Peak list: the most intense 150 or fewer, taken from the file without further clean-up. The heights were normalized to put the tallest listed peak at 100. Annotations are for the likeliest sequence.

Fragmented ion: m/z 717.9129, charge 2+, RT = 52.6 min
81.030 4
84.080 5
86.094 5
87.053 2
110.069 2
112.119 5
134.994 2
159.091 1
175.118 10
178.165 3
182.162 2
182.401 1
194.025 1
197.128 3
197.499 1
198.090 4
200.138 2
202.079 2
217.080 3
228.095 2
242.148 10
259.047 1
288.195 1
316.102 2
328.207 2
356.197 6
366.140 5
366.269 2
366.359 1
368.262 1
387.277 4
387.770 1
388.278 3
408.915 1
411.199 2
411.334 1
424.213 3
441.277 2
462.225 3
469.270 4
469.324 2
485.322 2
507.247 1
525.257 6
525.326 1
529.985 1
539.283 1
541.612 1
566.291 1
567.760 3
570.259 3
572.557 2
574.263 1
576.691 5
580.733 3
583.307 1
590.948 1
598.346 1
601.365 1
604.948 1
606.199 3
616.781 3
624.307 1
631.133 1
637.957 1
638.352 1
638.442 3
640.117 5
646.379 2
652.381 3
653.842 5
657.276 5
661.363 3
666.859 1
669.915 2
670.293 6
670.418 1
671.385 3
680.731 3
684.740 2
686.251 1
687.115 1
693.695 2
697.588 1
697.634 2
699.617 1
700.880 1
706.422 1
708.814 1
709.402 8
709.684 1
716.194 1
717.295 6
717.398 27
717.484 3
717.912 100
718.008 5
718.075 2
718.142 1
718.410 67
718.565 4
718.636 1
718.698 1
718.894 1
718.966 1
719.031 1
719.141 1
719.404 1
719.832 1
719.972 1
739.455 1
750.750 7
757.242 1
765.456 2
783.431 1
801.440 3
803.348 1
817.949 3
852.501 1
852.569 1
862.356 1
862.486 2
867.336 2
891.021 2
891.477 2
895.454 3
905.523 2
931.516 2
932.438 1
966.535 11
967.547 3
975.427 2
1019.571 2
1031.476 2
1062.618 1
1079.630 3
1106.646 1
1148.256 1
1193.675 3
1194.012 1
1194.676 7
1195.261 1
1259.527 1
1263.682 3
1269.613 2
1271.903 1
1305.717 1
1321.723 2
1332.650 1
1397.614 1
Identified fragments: 86.094 -> L/I immonium, 110.069 -> H immonium, 175.118 -> y1+, 242.148 -> b2+, 356.197 -> b3+, 387.277 -> y3+, 441.277 -> a4+, 469.270 -> b4+, 566.291 -> b5-NH3+, 583.307 -> b5+, 652.381 -> y5+, 661.363 -> y11++, 709.402 -> prec-NH3++, 717.912 -> prec++, 765.456 -> y6+, 783.431 -> b7+, 852.501 -> y7+, 966.535 -> y8+, 967.547 -> y8+ M+1, 1062.618 -> y9-NH3+, 1079.630 -> y9+, 1193.675 -> y10+, 1321.723 -> y11+
Matches:
1. IQNLNSLQHVLR - 99%
Mods: none; Elemental formula: C62H107N21O18; Mass error: +0.7 ppm; Backbone bonds with an ion: 9 of 11; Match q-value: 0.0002; Order not shown by the fragments: Q8-H9, V10-L11

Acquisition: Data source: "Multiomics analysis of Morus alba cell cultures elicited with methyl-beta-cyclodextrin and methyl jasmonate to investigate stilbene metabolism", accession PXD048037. The analysed material came from Morus alba. Sample details: material: suspension culture cells; extract: total protein, phenol extraction, tryptic digest; time: 48 h. The digest was prepared with trypsin. Mass spectrometer: 6550 iFunnel Q-TOF LC/MS. Fragmentation method: CID.